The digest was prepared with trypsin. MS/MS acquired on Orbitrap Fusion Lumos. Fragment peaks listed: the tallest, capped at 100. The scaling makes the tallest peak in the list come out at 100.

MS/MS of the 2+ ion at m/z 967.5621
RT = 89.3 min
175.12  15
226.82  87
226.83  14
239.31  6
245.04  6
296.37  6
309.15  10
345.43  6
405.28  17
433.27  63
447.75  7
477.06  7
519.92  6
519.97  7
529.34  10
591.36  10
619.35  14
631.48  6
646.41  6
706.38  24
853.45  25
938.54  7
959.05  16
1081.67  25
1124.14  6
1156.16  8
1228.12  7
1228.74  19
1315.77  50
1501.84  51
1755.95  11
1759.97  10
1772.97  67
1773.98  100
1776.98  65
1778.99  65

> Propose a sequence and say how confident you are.
[TMTpro]-QWSFLPQTIQIIR
Estimated confidence: 99%

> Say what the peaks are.
y1 at 175.12, a1 at 405.28, b1 at 433.27, y4 at 529.34, a2 at 591.36, b2 at 619.35, b3 at 706.38, b4 at 853.45, p-17(2+) at 959.05, y9 at 1081.67, y10 at 1228.74, y11 at 1315.77, y12 at 1501.84

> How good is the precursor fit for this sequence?
Compared with the calculated m/z (967.5628), the error amounts to -0.7 ppm.

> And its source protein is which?
Uncharacterized protein (Bd0221, Q6MR77), residues 358 to 370.